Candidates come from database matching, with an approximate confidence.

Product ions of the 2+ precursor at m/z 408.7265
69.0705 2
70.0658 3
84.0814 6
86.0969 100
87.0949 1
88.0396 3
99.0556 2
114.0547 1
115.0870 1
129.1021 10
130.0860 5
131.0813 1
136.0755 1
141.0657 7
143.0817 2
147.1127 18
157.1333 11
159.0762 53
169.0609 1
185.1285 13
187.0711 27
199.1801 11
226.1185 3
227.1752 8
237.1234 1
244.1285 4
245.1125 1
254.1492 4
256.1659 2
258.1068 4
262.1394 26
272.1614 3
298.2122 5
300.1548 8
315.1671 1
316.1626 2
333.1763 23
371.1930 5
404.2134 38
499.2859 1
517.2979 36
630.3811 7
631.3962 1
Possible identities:
#1 GELALKDA: 50%
#2 GELAIKDA: 50%
Measured neutral mass: 815.438 Da
Assignments (best match):
84.0814,imm(K-NH3)
86.0969,imm(L/I)
88.0396,imm(D)
157.1333,int. LA-CO
159.0762,a2
169.0609,b2-H2O
185.1285,int. LA
187.0711,b2
244.1285,int. KD
272.1614,a3
298.2122,int. LAL
300.1548,b3
315.1671,y3-H2O
333.1763,y3
371.1930,b4
499.2859,y5-H2O
517.2979,y5
630.3811,y6

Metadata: Material from Coriolopsis gallica was analysed. The study tests whether the white-rot fungus Coriolopsis gallica degrades the fluoroquinolone antibiotic levofloxacin and which secreted enzymes may be involved. Secretomes of liquid cultures grown with or without levofloxacin (biological triplicates) were compared by shotgun proteomics. Recorded for this sample: strain: CLBE55 (BRFM 3473); material: culture supernatant (secretome); medium: M7 medium with 300 µM CuSO4. Proteins were subjected to digestion with trypsin. Measurements were performed with Q Exactive HF as the instrument.